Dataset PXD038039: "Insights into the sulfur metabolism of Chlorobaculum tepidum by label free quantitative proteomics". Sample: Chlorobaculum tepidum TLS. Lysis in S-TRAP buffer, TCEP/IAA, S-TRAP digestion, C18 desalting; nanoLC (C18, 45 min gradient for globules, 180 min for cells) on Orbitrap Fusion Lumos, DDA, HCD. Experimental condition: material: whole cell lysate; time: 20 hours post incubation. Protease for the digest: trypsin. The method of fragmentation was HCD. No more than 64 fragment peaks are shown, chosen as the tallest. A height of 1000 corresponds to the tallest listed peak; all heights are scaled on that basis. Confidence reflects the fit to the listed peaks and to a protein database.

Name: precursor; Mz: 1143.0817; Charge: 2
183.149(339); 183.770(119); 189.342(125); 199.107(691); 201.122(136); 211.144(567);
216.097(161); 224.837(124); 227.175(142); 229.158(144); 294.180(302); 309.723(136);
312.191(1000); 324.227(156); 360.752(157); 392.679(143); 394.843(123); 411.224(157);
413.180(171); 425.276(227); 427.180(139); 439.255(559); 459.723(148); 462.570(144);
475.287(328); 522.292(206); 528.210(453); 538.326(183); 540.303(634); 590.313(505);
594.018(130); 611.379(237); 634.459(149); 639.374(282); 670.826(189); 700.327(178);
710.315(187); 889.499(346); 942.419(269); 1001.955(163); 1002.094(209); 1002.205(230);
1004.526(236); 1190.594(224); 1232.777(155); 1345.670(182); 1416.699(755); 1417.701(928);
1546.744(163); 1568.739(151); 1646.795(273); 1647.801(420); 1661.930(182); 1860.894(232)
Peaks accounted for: 183.149 is int PL-CO; 199.107 is b2; 201.122 is int VT; 211.144 is int PL; 216.097 is int TN; 227.175 is int LL; 294.180 is b3-H2O; 312.191 is b3; 324.227 is int PLL; 413.180 is int PEW; 425.276 is b4; 439.255 is int PLLD; 475.287 is y4; 522.292 is b5-H2O; 528.210 is int PEWD; 538.326 is int PLLDV; 540.303 is b5; 590.313 is y5; 611.379 is a6; 639.374 is b6; 889.499 is y8; 1004.526 is y9; 1190.594 is y10; 1416.699 is y12; 1417.701 is y12 M+1; 1646.795 is y14; 1647.801 is y14 M+1; 1860.894 is y16
What it could be:
- TPLLDVTEPEWDSLVDTNLK	99%
Modifications: none; Monoisotopic mass: 2284.1475 Da; Precursor error: +0.6 ppm; Bond coverage: 11 of 19; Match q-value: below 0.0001; From protein: 3-oxoacyl-(Acyl-carrier-protein) reductase, putative (CT1766, Q8KBM0); Residues: 98-117; Neutral mass: 2284.149 Da